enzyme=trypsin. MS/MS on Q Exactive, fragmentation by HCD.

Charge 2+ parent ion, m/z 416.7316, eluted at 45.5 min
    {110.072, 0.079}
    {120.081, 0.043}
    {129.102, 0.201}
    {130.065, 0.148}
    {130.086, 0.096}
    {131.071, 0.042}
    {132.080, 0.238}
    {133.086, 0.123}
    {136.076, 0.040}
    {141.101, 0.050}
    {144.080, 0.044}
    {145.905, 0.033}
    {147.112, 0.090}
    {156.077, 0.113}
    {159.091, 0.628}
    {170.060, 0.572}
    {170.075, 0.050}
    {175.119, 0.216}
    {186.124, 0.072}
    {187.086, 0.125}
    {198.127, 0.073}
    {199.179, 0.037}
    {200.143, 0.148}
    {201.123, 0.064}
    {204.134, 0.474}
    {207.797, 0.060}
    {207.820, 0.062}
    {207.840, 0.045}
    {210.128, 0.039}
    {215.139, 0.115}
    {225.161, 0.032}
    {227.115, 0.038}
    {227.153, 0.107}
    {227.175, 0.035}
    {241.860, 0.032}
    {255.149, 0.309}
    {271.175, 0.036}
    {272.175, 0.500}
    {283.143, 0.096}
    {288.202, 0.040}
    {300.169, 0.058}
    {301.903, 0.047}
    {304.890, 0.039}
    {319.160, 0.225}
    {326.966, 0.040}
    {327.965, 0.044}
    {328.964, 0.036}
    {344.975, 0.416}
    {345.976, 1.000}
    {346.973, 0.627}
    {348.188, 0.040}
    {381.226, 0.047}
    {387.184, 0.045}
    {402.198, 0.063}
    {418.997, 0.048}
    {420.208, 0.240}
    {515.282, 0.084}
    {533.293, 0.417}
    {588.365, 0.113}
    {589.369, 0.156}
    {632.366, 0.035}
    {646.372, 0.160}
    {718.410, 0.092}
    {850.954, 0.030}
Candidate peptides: {"WILTDGK": "99%"}
Formula: C39H61N9O11 | Matched intensity: 35% | Bonds covered: 6 of 6 | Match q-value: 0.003
Peak identities: 147.11: y1+ | 204.13: y2+ | 319.16: y3+ | 420.21: y4+ | 533.29: y5+ | 646.37: y6+ | 300.17: b2+ | 129.10: y1-H2O+ | 130.09: y1-NH3+ | 186.12: y2-H2O+ | 402.20: y4-H2O+ | 515.28: y5-H2O+ | 272.18: a2+ | 387.18: int(LTDG) | 159.09: imm. W